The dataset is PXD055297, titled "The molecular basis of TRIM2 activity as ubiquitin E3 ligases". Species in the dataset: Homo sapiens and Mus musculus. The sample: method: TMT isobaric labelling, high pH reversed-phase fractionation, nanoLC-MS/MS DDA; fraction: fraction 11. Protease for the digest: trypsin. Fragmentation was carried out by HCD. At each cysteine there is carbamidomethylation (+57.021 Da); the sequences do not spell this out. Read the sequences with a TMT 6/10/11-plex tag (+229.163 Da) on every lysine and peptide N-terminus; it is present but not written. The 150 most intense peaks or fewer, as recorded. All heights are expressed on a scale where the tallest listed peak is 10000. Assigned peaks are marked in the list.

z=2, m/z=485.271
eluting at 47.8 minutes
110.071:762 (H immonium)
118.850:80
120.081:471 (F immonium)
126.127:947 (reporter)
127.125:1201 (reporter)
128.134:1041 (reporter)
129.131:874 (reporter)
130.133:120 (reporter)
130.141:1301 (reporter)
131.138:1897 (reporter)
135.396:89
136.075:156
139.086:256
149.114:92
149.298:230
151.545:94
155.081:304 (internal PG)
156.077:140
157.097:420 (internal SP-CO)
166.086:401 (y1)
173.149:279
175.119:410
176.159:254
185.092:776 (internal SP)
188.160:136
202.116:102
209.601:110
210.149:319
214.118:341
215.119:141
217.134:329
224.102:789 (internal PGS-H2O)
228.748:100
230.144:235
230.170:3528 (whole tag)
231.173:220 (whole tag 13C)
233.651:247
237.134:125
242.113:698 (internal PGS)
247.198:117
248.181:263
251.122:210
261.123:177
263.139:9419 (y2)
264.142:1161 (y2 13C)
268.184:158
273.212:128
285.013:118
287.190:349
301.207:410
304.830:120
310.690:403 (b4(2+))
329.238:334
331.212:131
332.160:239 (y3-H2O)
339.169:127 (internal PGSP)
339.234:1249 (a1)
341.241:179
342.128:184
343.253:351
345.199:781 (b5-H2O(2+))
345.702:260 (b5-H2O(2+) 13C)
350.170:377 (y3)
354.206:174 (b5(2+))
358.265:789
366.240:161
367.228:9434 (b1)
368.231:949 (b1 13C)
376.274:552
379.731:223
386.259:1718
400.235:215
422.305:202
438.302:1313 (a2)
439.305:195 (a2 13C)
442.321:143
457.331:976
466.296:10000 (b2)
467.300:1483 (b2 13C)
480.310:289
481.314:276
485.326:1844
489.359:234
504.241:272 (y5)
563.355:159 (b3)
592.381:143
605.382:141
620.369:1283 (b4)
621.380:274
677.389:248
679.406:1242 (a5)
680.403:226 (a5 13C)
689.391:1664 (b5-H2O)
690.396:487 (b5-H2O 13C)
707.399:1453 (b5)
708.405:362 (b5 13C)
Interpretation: HVPGSPF
Probability: 95%
Modified residues: only the fixed ones
Cleavages seen: 6 of 6
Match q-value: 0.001
Specificity: one end was not made by the enzyme
Residues the ladder does not order: none